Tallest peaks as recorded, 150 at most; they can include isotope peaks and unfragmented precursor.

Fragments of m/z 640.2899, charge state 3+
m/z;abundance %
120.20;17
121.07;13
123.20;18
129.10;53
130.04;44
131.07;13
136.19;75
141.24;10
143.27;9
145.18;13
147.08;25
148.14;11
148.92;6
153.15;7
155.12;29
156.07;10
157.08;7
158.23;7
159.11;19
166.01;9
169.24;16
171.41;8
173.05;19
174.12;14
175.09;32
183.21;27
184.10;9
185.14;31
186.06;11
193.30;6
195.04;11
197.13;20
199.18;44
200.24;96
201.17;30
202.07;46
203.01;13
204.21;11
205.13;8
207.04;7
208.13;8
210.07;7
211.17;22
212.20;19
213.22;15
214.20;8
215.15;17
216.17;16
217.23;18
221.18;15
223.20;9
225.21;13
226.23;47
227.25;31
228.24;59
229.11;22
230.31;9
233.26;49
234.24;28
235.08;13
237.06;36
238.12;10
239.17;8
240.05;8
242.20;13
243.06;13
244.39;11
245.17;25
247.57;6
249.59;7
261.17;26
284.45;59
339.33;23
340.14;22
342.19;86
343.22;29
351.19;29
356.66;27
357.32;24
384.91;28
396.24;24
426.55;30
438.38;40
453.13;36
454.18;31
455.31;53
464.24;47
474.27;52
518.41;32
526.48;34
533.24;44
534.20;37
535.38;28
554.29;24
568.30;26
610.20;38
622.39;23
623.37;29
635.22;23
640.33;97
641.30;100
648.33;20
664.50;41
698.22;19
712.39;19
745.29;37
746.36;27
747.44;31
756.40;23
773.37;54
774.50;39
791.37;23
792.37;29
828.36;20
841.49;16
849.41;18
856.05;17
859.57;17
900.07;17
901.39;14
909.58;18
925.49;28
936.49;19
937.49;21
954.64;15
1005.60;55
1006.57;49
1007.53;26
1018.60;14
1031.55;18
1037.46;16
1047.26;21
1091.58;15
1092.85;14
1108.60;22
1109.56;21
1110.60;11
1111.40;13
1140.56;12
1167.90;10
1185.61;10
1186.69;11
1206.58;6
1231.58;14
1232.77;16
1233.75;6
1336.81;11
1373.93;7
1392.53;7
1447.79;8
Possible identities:
  ISGGGYGSGGGSGGRYGSGGGSK (60%)
Neutral mass: 1917.848 Da
Labelled peaks: y_1 (147.08); y_8 (712.39); y_10 (925.49); y_16^2 (664.50); b_12 (937.49); b_14^2 (526.48); y_1-H2O (129.10); b_2-H2O (183.21); a_2 (173.05); imm(Y) (136.19)

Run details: Organism of origin: Homo sapiens. Sample details: strain: U2OS; material: whole cell extract; treatment: paclitaxel (mitotic arrest); dose: 1 µg/ml; time: 18 h; extract: anti-GFP affinity purification, on-bead digest. Proteolysis was carried out with trypsin. Instrument of acquisition: Orbitrap Fusion. Fragment tolerance: 0.5 m/z.